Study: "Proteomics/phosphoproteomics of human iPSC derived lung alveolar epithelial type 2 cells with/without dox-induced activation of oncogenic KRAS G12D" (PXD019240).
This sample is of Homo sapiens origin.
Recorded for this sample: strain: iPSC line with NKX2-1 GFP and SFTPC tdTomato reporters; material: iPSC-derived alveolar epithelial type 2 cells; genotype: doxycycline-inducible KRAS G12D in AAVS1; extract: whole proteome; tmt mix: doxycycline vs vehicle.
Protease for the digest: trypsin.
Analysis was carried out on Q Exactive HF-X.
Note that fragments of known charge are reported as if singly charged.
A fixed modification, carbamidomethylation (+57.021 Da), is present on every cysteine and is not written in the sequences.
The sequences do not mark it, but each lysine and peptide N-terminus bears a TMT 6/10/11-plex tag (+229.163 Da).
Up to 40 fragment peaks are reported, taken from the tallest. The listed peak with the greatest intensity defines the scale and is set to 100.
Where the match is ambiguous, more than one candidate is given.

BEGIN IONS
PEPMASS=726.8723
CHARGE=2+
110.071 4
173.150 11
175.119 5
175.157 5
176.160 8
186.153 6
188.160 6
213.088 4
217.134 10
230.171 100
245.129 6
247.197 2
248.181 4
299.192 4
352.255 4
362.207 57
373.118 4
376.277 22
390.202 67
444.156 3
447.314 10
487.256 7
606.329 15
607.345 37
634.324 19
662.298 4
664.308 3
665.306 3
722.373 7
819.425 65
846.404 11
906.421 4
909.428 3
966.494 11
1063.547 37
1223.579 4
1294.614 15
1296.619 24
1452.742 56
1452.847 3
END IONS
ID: CPFPDCAK (confident, 99%)
Matched intensity: 82% | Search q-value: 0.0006 | Order not shown by the fragments: none
Interpreted peaks:
230.171	intact tag
390.202	b1
819.425	y5
362.207	a1
1452.742	precursor
607.345	y3
1063.547	y7
376.277	y1
634.324	b3
606.329	a3
846.404	b5
966.494	y6
447.314	y2
217.134	int(PF-28)
722.373	y4
487.256	b2
245.129	int(PF)
213.088	int(PD)
373.118	int(PDC)
444.156	int(PDCA)